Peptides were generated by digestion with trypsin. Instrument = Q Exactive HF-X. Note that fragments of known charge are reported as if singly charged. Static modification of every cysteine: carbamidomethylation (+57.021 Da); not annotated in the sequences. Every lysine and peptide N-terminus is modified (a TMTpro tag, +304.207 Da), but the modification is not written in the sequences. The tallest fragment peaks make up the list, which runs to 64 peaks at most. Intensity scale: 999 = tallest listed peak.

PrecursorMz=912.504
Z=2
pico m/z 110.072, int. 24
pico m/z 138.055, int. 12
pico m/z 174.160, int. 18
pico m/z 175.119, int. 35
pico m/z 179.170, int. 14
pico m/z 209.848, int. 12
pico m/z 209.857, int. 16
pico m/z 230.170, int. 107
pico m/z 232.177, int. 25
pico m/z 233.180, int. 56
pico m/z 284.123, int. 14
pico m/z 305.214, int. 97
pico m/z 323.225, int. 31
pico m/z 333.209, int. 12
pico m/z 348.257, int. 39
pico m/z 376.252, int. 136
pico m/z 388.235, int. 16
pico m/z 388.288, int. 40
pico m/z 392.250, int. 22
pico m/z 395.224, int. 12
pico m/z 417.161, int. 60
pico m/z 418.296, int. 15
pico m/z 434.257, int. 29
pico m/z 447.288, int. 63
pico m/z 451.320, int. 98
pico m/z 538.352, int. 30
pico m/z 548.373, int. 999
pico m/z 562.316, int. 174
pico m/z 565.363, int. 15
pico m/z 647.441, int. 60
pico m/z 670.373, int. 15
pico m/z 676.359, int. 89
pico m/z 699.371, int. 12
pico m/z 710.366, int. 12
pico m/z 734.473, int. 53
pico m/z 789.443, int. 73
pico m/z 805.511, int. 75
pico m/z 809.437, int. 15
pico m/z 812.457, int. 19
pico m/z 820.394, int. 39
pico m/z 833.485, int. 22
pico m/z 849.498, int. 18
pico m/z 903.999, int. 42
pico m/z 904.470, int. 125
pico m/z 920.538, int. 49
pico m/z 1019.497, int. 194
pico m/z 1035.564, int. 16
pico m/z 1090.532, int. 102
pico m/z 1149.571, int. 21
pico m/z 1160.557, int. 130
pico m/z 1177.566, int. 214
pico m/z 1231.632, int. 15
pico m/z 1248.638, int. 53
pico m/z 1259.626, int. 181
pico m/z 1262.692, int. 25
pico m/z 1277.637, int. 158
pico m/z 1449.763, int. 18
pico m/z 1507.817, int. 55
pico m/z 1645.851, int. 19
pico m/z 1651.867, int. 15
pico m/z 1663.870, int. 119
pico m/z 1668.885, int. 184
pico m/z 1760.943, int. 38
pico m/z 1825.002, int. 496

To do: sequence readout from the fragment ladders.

For precursor m/z 912.504 and charge 2+: neutral mass 1822.993 Da.

With water plus a proton (19.018) as the starting point, the y ladder from the C-terminus reads:
y1 451.320: +432.302 = K(+304.21)
y2 548.373: +97.053 = P
y3 647.441: +99.068 = V
y4 734.473: +87.032 = S
y5 805.511: +71.038 = A
y6 920.538: +115.027 = D
y7 1035.564: +115.026 = D
y9 1262.692: +227.128 = a gap that may be A + R, or L/I + N, or Q + V (this step gives no order)
How far from the last y ion to MH+? 561.31 = a gap that may be A + W, or C(+57.02) + P, or E + Q, after taking off the terminal +304.21 (this step gives no order)

b ions: N-terminus first, starting mass one proton (1.007):
b1 376.252: +375.245 = A with the terminal +304.21
b2 447.288: +71.036 = A
b3 562.316: +115.028 = D
b4 676.359: +114.043 = N
b5 789.443: +113.084 = L/I
b6 904.470: +115.027 = D
b7 1019.497: +115.027 = D
b8 1090.532: +71.035 = A
b9 1177.566: +87.034 = S
From the final b ion to the full peptide (MH+, water subtracted): 628.42 = residues left unassigned

The peptide that matches is AADNLDDASVPK, with a calculated mass of 1822.992 Da. The steps do not tell L from I, so the letters chosen there are not shown by the ladders.

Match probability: 0.99
Peak labels: 305.214 [intact tag], 348.257 [a1], 376.252 [b1], 447.288 [b2], 451.320 [y1], 548.373 [y2], 562.316 [b3], 647.441 [y3], 676.359 [b4], 734.473 [y4], 789.443 [b5], 805.511 [y5], 903.999 [precursor-NH3^2], 904.470 [b6], 920.538 [y6], 1019.497 [b7], 1035.564 [y7], 1090.532 [b8], 1149.571 [a9], 1177.566 [b9], 1262.692 [y9]